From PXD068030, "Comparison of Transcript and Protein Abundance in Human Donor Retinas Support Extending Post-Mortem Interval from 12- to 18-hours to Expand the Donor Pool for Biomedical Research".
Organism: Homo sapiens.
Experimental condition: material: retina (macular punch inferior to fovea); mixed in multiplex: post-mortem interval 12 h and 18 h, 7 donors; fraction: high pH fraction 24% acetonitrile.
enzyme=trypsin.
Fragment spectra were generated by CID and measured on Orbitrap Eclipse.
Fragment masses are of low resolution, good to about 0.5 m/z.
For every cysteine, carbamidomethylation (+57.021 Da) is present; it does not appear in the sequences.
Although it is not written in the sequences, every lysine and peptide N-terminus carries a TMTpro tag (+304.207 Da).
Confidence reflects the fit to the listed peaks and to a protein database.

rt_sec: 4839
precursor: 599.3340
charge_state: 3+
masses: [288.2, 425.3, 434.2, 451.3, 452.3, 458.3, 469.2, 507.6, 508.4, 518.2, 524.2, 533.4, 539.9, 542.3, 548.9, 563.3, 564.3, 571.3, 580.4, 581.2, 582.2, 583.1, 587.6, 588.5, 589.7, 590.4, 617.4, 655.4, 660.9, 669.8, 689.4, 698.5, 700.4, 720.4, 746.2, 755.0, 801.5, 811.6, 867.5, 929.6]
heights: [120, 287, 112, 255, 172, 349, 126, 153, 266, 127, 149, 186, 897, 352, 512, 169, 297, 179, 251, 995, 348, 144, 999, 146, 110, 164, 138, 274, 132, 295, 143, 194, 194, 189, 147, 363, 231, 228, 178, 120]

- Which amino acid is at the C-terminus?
  Arginine, symbol R.

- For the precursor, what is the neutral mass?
  M = (m/z − 1.00728) × 3 = 1794.980 Da.

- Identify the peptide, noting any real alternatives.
  AQDTFQTIEGIIR, confident

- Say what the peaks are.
  y2+ (288.2); y4+ (458.3); b7-H2O++ (539.9); b7++ (548.9); y5+ (587.6); y5+ 13C (588.5); b9-H2O++ (660.9); b9++ (669.8); b10-H2O++ (689.4); b10++ (698.5); y6+ (700.4); b4+ (720.4); b11++ (755.0); y7+ (801.5); b12++ (811.6); b5+ (867.5); y8+ (929.6)

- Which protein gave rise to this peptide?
  Serine/threonine-protein kinase SMG1 (SMG1, Q96Q15), residues 936 to 948.

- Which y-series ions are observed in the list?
  y2, y4, y5, y6, y7 and y8.

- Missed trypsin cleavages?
  There are none.

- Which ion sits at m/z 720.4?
  m/z 720.4: b4+, the first 4 residues (AQDT), charge 1+.